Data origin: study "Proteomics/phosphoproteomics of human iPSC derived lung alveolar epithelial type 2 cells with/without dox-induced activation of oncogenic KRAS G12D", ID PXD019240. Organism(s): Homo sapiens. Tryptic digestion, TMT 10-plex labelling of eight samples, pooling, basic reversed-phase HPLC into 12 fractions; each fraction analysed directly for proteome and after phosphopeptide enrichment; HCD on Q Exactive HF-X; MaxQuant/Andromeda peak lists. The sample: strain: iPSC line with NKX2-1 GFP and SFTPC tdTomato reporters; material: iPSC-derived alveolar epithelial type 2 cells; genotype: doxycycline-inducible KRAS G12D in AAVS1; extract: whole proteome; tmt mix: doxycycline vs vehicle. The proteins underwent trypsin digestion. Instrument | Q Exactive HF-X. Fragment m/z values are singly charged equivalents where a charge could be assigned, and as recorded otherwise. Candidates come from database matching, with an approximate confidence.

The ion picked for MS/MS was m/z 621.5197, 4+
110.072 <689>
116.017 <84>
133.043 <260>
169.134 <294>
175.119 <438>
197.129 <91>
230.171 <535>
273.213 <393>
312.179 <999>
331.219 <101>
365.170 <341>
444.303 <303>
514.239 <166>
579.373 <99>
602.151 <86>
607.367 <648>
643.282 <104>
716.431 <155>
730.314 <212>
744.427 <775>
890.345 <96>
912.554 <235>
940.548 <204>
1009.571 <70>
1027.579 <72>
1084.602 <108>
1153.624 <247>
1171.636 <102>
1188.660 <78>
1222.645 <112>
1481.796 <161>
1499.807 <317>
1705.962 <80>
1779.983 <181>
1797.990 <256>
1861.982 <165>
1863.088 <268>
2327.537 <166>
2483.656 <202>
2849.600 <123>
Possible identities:
  [TMT6plex]-TLYHPVSGSC[Carbamidomethyl]M[Oxidation]DC[Carbamidomethyl]SESDHR | 0.99
Chemical formula: C97[13C]4H156N29[15N]O37S3
Monoisotopic mass: 2482.0514 Da
Mass error: -0.7 ppm
Explained intensity: 70%
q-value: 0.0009
Protein match: Polypeptide N-acetylgalactosaminyltransferase 10 (GALNT10, Q86SR1)
Residues: 554-572
Protein's organism: Homo sapiens
Marked peaks:
Imm-H	110.072
Imm-C(cam)	133.043
PV-CO internal	169.134
y1	175.119
PV internal	197.129
whole tag	230.171
y2	312.179
b1	331.219
b2	444.303
y4	514.239
a3	579.373
b3	607.367
y5	643.282
a4	716.431
y6	730.314
b4	744.427
y7	890.345
a6	912.554
b6	940.548
b7-H2O	1009.571
b7	1027.579
b8	1084.602
b9-H2O	1153.624
b9	1171.636